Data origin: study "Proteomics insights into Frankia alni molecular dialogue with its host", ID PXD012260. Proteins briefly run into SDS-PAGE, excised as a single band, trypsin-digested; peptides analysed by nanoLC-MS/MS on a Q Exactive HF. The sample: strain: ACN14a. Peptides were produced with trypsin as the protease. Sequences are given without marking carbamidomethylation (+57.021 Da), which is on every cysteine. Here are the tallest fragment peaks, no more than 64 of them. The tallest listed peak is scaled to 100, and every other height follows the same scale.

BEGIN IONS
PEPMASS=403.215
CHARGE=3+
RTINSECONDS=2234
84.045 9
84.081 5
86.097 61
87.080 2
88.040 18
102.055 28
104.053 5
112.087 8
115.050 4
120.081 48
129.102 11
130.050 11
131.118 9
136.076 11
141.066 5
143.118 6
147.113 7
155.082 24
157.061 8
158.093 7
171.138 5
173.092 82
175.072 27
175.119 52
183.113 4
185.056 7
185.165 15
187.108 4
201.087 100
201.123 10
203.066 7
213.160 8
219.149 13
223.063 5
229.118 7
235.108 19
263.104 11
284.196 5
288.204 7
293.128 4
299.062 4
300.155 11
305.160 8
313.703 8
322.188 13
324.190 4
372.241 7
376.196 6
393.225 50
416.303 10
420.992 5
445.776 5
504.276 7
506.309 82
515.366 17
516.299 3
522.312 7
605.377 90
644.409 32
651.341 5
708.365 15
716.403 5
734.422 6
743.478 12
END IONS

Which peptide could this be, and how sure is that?
DSDFVEVIRK
Confidence: confident

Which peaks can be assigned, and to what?
L/I immonium = 86.097, F immonium = 120.081, y5 = 644.409, E immonium = 102.055, a2 = 175.072, a1 = 88.040, y4 = 515.366, y6 = 743.478, y1-H2O = 129.102, E-H2O immonium = 84.045, y5-H2O++ = 313.703, R-NH3 immonium = 112.087, y1 = 147.113, y6++ = 372.241, b2 = 203.066, b2-H2O = 185.056, K-NH3 immonium = 84.081, y7++ = 445.776

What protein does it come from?
Quinone oxidoreductase (FRAAL6600, Q0RBG3), residues 177 to 186.